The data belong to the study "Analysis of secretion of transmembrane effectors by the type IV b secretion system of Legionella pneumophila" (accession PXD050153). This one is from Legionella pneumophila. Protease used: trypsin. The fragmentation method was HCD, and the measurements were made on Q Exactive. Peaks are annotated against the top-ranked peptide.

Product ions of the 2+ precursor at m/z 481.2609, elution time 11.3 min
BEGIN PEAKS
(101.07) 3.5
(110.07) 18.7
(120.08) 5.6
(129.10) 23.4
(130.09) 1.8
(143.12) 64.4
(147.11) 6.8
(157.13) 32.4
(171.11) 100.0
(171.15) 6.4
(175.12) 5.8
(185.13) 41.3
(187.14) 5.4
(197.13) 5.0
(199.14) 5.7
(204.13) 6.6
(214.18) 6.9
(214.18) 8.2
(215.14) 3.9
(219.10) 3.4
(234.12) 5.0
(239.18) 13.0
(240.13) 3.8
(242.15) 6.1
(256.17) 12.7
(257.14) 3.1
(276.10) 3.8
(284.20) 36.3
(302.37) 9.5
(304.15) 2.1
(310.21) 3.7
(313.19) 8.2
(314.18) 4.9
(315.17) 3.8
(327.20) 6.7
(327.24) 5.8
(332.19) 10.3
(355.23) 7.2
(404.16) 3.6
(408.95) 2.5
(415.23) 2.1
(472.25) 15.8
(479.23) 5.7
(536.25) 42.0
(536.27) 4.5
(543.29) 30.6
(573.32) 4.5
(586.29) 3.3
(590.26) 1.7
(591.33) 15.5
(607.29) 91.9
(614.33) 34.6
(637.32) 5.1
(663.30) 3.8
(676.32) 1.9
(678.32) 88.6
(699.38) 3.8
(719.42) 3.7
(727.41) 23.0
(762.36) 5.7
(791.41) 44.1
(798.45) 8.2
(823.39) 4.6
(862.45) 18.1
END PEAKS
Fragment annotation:
y1: 147.11
y2: 204.13
y3: 332.19
y4: 479.23
y5: 536.25
y6: 607.29
y6(2+): 304.15
y7: 678.32
y8: 791.41
y9: 862.45
b2: 171.11
b3: 284.20
b4: 355.23
y1-H2O: 129.10
y1-NH3: 130.09
y3-H2O: 314.18
y3-NH3: 315.17
y4-CH4SO: 415.23
y6-CH4SO: 543.29
y6-NH3: 590.26
y7-CH4SO: 614.33
y8-CH4SO: 727.41
y9-CH4SO: 798.45
a2: 143.12
a4: 327.24
prec-H2O(2+): 472.25
internal-AL-CO: 157.13
internal-AL: 185.13
internal-ALA: 256.17
internal-M[+15.9949]Q: 276.10
internal-LAAG: 313.19
internal-ALAA: 327.20
internal-AGM[+15.9949]Q: 404.16
immonium Q: 101.07
Putative IDs:
#1 VALAAGM[+15.9949]QGK (confident, 99%)
Modified residues: oxidation on M7
Elemental formula: C40H72N12O13S
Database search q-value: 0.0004